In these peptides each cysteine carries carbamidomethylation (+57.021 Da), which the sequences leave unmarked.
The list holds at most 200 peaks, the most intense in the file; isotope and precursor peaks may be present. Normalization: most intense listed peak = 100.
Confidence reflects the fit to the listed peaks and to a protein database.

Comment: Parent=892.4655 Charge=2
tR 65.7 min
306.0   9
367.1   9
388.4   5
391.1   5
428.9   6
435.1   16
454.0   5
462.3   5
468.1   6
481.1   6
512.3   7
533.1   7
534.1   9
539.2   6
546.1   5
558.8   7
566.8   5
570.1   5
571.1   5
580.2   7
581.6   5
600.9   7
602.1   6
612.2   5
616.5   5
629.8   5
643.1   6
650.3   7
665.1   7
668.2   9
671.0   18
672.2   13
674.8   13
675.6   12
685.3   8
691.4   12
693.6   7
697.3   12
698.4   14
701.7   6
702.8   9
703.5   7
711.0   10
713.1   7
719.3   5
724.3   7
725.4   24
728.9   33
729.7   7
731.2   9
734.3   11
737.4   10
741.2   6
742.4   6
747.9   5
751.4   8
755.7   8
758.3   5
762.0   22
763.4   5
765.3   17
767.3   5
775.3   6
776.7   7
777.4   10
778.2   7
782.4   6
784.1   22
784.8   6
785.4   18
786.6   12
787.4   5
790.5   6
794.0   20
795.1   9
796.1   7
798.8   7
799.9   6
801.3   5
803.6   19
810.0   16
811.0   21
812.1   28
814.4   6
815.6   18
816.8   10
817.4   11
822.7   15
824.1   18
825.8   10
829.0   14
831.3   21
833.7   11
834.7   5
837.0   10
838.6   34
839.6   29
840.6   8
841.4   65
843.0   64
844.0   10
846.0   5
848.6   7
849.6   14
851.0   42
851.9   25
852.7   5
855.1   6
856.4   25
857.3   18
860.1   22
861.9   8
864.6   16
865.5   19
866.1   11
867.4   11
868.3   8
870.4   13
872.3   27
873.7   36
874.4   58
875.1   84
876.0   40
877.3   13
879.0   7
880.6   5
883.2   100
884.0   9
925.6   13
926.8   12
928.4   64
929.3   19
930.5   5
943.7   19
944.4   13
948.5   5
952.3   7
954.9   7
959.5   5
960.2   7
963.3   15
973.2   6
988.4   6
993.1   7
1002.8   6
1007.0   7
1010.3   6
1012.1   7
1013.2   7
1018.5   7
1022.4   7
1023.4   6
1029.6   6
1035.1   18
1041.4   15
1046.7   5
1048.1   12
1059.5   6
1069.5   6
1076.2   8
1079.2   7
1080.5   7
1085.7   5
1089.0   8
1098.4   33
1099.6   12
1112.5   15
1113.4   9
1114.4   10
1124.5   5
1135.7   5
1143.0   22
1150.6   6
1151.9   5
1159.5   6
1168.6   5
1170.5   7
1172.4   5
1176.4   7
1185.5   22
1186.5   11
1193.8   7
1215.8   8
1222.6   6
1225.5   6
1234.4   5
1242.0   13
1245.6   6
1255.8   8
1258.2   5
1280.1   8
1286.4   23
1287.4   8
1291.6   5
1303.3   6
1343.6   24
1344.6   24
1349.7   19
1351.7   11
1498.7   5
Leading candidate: ITLIGTSGISGSYVEMR
Estimated probability: 99%
Modifications: none
Theoretical neutral mass: 1782.9186 Da
Explained intensity: 24%
Bond coverage: 13 of 16
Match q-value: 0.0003
Order taken from the database: I1-T2, G11-S12, M16-R17
Assigned peaks:
y(2): 306.0
y(3): 435.1
y(4): 534.1
y(5): 697.3
b(8)-H2O: 725.4
y(14)++: 728.9
y(6)-NH3: 767.3
y(15)++: 785.4
y(7): 841.4
b(9): 856.4
parent-H2O++: 883.2
b(10)-H2O: 925.6
y(8): 928.4
y(8) isotope: 929.3
y(9): 1041.4
y(10)-H2O: 1080.5
y(10): 1098.4
y(11): 1185.5
y(11) isotope: 1186.5
y(12): 1286.4
y(12) isotope: 1287.4
y(13): 1343.6
y(13) isotope: 1344.6
b(14): 1349.7

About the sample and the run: Proteolysis: trypsin. The peptide ions were fragmented by CID. Fragment masses are of low resolution, good to about 0.5 m/z.